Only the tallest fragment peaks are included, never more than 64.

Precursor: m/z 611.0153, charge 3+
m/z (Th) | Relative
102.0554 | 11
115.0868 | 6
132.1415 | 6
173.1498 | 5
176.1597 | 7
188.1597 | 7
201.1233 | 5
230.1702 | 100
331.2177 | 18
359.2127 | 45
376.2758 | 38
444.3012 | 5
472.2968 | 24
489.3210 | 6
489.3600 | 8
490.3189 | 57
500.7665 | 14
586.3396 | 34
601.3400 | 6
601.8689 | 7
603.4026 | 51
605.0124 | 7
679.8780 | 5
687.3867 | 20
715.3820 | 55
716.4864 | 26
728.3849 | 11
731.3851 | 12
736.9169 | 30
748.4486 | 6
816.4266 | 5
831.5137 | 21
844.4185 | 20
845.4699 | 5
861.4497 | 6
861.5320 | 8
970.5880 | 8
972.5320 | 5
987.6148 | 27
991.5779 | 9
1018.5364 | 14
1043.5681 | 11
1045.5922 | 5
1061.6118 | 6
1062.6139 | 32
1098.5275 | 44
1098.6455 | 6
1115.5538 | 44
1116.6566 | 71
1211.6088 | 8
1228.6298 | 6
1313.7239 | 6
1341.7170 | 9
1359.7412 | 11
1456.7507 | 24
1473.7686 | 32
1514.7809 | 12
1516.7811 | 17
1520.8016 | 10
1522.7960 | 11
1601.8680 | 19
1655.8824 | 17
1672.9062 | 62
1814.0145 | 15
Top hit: (tmt)-ELNEERDILNK(tmt)
Confidence: 0.99
Theoretical neutral mass: 1830.0253 Da; Precursor mass error: -0.7 ppm; Bond coverage: 10 of 10; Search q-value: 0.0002; Precursor neutral mass: 1830.024 Da
What each peak is: 376.2758 (y1), 490.3189 (y2), 603.4026 (y3), 716.4864 (y4), 831.5137 (y5), 987.6148 (y6), 1116.6566 (y7), 1359.7412 (y9), 736.9169 (y10++), 359.2127 (b1), 472.2968 (b2), 586.3396 (b3), 715.3820 (b4), 844.4185 (b5), 500.7665 (b6++), 1115.5538 (b7), 1228.6298 (b8), 1341.7170 (b9), 728.3849 (b10++), 970.5880 (y6-NH3), 1098.6455 (y7-H2O), 1098.5275 (b7-NH3), 1211.6088 (b8-NH3), 331.2177 (a1), 444.3012 (a2), 687.3867 (a4), 816.4266 (a5), 1313.7239 (a9), 605.0124 (p-H2O+++), 102.0554 (E immonium), 230.1702 (whole tag)

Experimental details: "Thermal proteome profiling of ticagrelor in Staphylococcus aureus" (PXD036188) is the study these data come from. The sample under study is from Staphylococcus aureus. Recorded for this sample: tmt mix: ticagrelor doses and temperatures (2D thermal proteome profiling). The proteins were cleaved with trypsin. Acquired on Q Exactive.